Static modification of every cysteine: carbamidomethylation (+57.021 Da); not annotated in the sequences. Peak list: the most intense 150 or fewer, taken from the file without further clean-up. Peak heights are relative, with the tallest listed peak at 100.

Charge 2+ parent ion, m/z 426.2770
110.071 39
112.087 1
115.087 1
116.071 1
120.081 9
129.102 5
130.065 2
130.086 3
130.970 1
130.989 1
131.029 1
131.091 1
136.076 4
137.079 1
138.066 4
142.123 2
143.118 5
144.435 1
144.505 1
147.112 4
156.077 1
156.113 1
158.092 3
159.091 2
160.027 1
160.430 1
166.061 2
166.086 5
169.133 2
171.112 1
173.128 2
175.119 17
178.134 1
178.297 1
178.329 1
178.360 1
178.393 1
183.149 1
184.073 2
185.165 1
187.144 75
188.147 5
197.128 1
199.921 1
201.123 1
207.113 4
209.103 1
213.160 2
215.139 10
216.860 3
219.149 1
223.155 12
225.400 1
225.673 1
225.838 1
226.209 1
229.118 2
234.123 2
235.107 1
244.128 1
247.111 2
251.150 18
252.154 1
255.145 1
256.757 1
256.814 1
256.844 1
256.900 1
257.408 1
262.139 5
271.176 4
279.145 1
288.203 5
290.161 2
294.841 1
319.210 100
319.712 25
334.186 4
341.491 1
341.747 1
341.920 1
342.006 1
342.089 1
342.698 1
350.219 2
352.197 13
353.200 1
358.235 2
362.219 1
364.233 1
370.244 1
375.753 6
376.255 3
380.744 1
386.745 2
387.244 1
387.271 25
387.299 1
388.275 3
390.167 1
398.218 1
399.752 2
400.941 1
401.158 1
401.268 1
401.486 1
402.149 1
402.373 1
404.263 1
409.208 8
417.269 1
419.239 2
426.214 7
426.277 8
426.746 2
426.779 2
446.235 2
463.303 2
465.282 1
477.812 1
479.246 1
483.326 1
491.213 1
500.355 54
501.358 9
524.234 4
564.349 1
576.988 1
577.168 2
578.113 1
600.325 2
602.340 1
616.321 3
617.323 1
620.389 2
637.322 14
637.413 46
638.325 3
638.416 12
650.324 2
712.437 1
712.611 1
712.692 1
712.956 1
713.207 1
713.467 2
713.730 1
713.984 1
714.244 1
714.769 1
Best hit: TLHVLLR
Chance of being right: 65%
Alternative assignments: TLHLVLR [30%]
Precursor neutral mass: 850.539 Da
Assignments for the first candidate:
mz,ion
110.071,imm(H)
112.087,imm(R-NH3)
158.092,y1-NH3
175.119,y1
185.165,internal VL-CO
187.144,a2
188.147,a2 M+1
197.128,b2-H2O
213.160,internal VL
215.139,b2
223.155,internal LH-CO
251.150,internal LH
252.154,internal LH M+1
271.176,y2-NH3
288.203,y2
319.210,y5^2+
319.712,y5^2+ M+1
334.186,b3-H2O
350.219,internal LHV
352.197,b3
353.200,b3 M+1
375.753,y6^2+
376.255,y6^2+ M+1
417.269,parent-H2O^2+
426.277,parent^2+
426.779,parent^2+ M+1
463.303,internal LHVL
483.326,y4-NH3
500.355,y4
501.358,y4 M+1
564.349,b5
620.389,y5-NH3
637.413,y5
638.416,y5 M+1

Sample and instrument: The origin of the sample is Phaffia rhodozyma. Digestion of the proteins employed trypsin. Spectra were acquired by HCD fragmentation; the instrument was Q Exactive HF-X.